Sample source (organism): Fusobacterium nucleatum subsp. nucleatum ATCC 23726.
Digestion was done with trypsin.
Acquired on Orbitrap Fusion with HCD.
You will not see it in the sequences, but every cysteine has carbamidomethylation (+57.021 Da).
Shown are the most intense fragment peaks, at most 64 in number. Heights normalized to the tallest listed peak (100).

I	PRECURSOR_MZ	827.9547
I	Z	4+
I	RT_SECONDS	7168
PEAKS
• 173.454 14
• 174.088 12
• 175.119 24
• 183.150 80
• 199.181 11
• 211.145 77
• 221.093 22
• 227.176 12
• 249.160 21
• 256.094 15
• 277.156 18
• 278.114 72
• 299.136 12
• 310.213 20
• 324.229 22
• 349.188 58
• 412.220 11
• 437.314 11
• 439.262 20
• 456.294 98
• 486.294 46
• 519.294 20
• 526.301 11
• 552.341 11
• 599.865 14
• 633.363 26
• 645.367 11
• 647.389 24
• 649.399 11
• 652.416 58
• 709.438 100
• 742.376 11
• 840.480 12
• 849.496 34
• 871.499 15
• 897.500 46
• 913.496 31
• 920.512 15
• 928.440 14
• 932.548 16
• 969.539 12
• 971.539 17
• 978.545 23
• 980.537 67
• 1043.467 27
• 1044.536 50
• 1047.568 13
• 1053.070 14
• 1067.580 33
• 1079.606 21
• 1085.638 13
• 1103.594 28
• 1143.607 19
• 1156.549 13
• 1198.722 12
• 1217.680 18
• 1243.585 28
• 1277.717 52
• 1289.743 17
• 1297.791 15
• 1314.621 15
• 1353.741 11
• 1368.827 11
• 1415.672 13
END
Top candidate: KYNLKPLVEIVATGTGGVDPLVM(ox)GMGPVPAIR [0.85]
Modifications: oxidation on M23; Monoisotopic mass: 3307.8036 Da; Error: -4.2 ppm; Matched intensity: 44%; Cleavages seen: 16 of 31; Precursor neutral mass: 3307.790 Da
Interpreted peaks: y1+ at 175.119; PLV internal at 310.213; y4+ at 456.294; b4+ at 519.294; PLVEI internal at 552.341; b10++ at 599.865; b5+ at 647.389; b11++ at 649.399; y6+ at 652.416; y7+ at 709.438; y8+ at 840.480; b17++ at 871.499; y9+ at 897.500; b19-H2O++ at 969.539; b19++ at 978.545; y10-CH4SO+ at 980.537; y10+ at 1044.536; y11-CH4SO+ at 1079.606; b9+ at 1085.638; y23-H2O++ at 1103.594; y11+ at 1143.607; b10+ at 1198.722; y13-CH4SO+ at 1289.743; b11+ at 1297.791; y13+ at 1353.741; b12+ at 1368.827
Probable second peptide in the scan: YGGVPIFSTVFPIEK, charge 2, m/z 827.45; its peaks: b2+ at 221.093; b3+ at 278.114; y4+ at 486.294; y5+ at 633.363; y8+ at 920.512; y9+ at 1067.580; y11+ at 1277.717